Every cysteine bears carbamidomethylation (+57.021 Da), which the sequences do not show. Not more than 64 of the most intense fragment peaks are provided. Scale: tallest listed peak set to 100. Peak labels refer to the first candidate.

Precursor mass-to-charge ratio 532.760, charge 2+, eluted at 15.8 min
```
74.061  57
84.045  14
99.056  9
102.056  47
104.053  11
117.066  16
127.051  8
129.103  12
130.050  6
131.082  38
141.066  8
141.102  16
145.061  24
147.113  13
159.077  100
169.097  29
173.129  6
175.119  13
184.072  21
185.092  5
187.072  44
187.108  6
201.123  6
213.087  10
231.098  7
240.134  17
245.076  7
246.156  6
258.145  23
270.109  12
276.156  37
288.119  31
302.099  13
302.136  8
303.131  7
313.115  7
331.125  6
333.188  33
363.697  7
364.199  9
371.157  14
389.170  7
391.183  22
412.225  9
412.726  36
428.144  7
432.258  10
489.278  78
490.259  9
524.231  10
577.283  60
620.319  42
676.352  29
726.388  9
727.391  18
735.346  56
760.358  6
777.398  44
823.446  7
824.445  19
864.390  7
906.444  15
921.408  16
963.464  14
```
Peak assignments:
147.113 y1 +K
276.156 y2 +E
391.183 y3 +D
577.283 y5 +SV
676.352 y6 +V
777.398 y7 +T
906.444 y8 +E
963.464 y9 +G
159.077 b2 +TG
288.119 b3 +E
389.170 b4 +T
129.103 y1-H2O
258.145 y2-H2O
141.066 b2-H2O
270.109 b3-H2O
371.157 b4-H2O
74.061 a1
131.082 a2
169.097 VS-H2O internal
173.129 TV-CO internal
187.072 GE internal
187.108 VS internal
201.123 TV internal
213.087 ET-H2O internal
231.098 ET internal
245.076 DE internal
302.136 SVD internal
84.045 imm. E-H2O
102.056 imm. E
Possible identities:
  TGETVSVDEK (prob. 99%)
Modified residues: none | Elemental formula: C43H73N11O20 | Backbone bonds with an ion: 8 of 9 | Protein: Integration host factor subunit beta (ihfB, A1B8K9) | Protein positions: 66-75 | Species: Paracoccus denitrificans
Looks chimeric with: GSGEDMGVSAR (2+), giving b2 145.061, y1 175.119, y2 246.156, b4 331.125, y3 333.188, y4 432.258, y5 489.278, y6 620.319, y7 735.346, y8 864.390, y9 921.408

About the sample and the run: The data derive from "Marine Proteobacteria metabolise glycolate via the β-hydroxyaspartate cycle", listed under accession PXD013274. Material from Paracoccus denitrificans PD1222 was analysed. The sample: strain: PD1222; material: cells; time: mid-exponential phase; extract: SDS lysate, tryptic peptides (SP3). Digested with trypsin. The data come from Q Exactive.